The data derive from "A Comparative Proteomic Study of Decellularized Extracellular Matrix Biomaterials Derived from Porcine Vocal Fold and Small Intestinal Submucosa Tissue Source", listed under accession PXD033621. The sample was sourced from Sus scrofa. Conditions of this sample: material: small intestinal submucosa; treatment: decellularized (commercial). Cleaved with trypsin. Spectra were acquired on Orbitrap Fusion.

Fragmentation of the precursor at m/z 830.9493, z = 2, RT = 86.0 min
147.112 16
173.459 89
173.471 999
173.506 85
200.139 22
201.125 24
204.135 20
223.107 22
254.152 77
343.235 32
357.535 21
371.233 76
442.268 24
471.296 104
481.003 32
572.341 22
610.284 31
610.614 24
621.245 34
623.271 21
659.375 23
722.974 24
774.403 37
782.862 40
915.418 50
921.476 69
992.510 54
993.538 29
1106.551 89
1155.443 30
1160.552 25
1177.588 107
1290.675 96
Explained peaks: 147.112 (y1 +K), 471.296 (y4 +PNL), 572.341 (y5 +T), 659.375 (y6 +S), 774.403 (y7 +D), 921.476 (y8 +F), 992.510 (y9 +A), 1106.551 (y10 +N), 1177.588 (y11 +A), 1290.675 (y12 +L), 201.125 (b2 +IS), 371.233 (b4 +AV), 1160.552 (y11-17), 254.152 (b3-18), 343.235 (a4)
Call: ISAVLANAFDSTPNLK
Certainty: very strong, 99%
Modified residues: none
Chemical formula: C74H121N19O24
Monoisotopic mass: 1659.8832 Da
Precursor error: +0.5 ppm
Share of listed intensity explained: 35%
Bond coverage: 11 of 15
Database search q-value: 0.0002
Observed mass: 1659.884 Da
Stretches of unproven order: I1-S2, A3-V4, P13-L15